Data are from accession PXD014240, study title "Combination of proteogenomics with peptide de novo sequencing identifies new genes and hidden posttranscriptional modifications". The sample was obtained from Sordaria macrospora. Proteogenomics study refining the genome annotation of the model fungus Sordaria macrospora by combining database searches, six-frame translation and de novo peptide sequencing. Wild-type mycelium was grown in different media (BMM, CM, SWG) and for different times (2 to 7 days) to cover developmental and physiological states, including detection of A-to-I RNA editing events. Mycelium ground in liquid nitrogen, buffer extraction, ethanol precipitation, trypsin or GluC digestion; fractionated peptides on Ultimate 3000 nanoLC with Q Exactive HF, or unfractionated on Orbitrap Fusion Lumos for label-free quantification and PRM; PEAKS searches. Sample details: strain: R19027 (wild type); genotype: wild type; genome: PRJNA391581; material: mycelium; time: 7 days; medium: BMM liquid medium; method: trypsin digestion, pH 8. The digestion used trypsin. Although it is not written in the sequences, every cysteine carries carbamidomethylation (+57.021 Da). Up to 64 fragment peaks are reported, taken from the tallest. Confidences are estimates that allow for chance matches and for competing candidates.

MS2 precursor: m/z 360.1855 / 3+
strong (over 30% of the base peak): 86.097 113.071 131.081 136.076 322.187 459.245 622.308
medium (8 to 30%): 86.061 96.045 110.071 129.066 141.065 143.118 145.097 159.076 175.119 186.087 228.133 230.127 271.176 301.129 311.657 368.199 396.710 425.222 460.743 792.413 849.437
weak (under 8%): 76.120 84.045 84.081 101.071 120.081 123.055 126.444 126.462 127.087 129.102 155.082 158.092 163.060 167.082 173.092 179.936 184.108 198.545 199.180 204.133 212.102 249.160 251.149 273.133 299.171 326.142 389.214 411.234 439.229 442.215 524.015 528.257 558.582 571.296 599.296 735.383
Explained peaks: 175.12 = y1+ +R, 322.19 = y2+ +F, 459.25 = y3+ +H, 230.13 = y3++, 622.31 = y4+ +Y, 311.66 = y4++, 368.20 = y5++ +L, 792.41 = y6+ +G, 396.71 = y6++, 849.44 = y7+ +G, 425.22 = y7++, 460.74 = y8++ +A, 159.08 = b2+ +GT, 158.09 = y1-NH3+, 442.22 = y3-NH3+, 141.07 = b2-H2O+, 212.10 = b3-H2O+, 326.14 = b5-H2O+, 439.23 = b6-H2O+, 131.08 = a2+, 101.07 = AG-CO internal, 129.07 = AG internal, 145.10 = TA-CO internal, 155.08 = TA-H2O internal, 173.09 = TA internal, 186.09 = AGG internal, 228.13 = GGL internal, 273.13 = YH-CO internal, 299.17 = AGGL internal, 301.13 = YH internal, 86.10 = immonium L/I, 110.07 = immonium H, 120.08 = immonium F, 136.08 = immonium Y
Match: GTAGGLYHFR - 0.99
Mods: none; Chemical formula: C49H71N15O13; Calculated monoisotopic mass: 1077.5356 Da; Intensity explained: 80%; Cleavages seen: 8 of 9; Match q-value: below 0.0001; From protein: Mannose-1-phosphate guanyltransferase (SMACR_06963, A0A8S8ZJ48); Position in protein: 107-116; Measured neutral mass: 1077.535 Da; Cleavage: one end was not made by the enzyme